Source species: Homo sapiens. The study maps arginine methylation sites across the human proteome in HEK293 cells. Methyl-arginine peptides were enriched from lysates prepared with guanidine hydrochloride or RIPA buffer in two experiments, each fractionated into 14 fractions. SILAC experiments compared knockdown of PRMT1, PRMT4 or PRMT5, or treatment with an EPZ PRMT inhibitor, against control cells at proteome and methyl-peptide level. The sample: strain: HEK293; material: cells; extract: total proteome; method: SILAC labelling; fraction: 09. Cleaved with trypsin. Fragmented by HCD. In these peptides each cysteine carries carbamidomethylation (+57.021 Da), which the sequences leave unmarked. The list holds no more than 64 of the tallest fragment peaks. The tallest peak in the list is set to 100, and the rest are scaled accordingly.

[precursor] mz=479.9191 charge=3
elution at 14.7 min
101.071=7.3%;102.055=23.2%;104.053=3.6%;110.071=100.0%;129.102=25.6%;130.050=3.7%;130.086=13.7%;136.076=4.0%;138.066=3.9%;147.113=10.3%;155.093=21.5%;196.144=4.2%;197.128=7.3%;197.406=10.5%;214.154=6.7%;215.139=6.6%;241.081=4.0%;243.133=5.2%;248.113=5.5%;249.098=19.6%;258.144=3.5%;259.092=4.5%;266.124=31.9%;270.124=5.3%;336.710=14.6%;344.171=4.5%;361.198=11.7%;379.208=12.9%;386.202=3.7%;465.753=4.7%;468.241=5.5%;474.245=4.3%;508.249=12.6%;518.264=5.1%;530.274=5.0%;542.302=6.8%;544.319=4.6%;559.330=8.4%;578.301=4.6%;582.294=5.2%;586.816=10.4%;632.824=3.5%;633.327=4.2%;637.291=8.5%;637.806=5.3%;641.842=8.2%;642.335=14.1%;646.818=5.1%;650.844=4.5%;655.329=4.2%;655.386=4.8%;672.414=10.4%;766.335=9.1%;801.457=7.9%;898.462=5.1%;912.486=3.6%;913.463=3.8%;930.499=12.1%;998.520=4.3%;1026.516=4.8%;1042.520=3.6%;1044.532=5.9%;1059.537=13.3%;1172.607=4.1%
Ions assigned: 101.071 [immonium Q], 102.055 [immonium E], 110.071 [immonium H], 129.102 [y1-H2O], 130.086 [y1-NH3], 147.113 [y1], 215.139 [int. LE-CO], 241.081 [int. EE-H2O], 243.133 [int. LE], 248.113 [b2-H2O], 249.098 [b2-NH3], 258.144 [y2-NH3], 259.092 [int. EE], 266.124 [b2], 336.710 [y5++], 361.198 [b3-H2O], 379.208 [b3], 386.202 [y3-NH3], 465.753 [y7++], 474.245 [parent-NH3+++], 508.249 [b4], 518.264 [b8++], 530.274 [y8++], 542.302 [y4-NH3], 559.330 [y4], 578.301 [y9-NH3++], 582.294 [b9++], 586.816 [y9++], 637.291 [b5], 637.806 [b10-NH3++], 641.842 [y10-H2O++], 642.335 [y10-NH3++], 650.844 [y10++], 655.386 [y5-NH3], 672.414 [y5], 766.335 [b6], 801.457 [y6], 912.486 [y7-H2O], 930.499 [y7], 1042.520 [y8-NH3], 1059.537 [y8]
Likeliest peptide: HQLEEELRQQK [0.99]
PTMs: none | Chemical formula: C60H100N20O21 | Calculated monoisotopic mass: 1436.7372 Da | Mass error: -1.2 ppm | Intensity explained: 79% | Backbone bonds with an ion: 10 of 10 | Protein: Targeting protein for Xklp2 (TPX2, Q9ULW0) | Measured neutral mass: 1436.735 Da